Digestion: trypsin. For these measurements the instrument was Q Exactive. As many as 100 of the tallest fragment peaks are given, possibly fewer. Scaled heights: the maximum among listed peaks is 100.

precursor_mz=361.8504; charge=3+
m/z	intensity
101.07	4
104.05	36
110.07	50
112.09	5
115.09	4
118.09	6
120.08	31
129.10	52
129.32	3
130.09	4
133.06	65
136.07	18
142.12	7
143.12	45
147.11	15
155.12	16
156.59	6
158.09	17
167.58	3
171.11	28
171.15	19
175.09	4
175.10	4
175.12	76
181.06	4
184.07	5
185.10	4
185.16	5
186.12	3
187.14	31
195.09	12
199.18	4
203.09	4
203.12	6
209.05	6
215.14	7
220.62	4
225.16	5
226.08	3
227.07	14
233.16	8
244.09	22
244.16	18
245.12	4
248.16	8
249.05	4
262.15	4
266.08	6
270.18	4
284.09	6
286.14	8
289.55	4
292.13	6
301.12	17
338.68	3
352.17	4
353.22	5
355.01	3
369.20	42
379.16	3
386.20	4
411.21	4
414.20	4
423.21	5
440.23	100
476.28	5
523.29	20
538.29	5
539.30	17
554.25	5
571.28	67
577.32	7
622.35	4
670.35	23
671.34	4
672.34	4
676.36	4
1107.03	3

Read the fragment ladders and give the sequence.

Charge 3+ and m/z 361.8504 put the neutral mass of the precursor at 1082.529 Da.

Starting from water plus a proton (19.018), the y series reads from the C-terminus:
y1 175.12: +156.10 = R
y3 369.20: +194.08 = possibly G + H
y4 440.23: +71.03 = A
y5 571.28: +131.05 = M
y6 670.35: +99.07 = V
End of the y ladder to MH+: 413.19 = a stretch of undetermined residues

For the b series, read from the N-terminus and start from a proton (1.007):
b2 244.09: +243.08 = possibly D + Q, or E + N, or G + W
b3 301.12: +57.03 = G
b4 414.20: +113.08 = L/I

Combined: [243.08]GLVMA[194.08]R. These steps give only the mass of each gap. Any L could be I.

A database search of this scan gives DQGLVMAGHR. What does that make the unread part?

243.08 Da is DQ, whose residues add up to 243.086.
194.08 Da is GH, whose residues add up to 194.080.
Peptide mass: 1082.529 Da (calculated).

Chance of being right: 99%
Peak labels:
imm Q	101.07
imm M	104.05
imm H	110.07
imm R-NH3	112.09
internal GL-CO	143.12
y2++	156.59
y1-NH3+	158.09
internal GL	171.11
internal MA-CO	175.09
y1+	175.12
y3++	185.10
internal GH	195.09
internal MA	203.09
y4++	220.62
b2-H2O+	226.08
b2-NH3+	227.07
b2+	244.09
internal GLV	270.18
b3-NH3+	284.09
y5++	286.14
b3+	301.12
y3-NH3+	352.17
y3+	369.20
a4+	386.20
b4+	414.20
y4-NH3+	423.21
y4+	440.23
y5-NH3+	554.25
y5+	571.28
y6+	670.35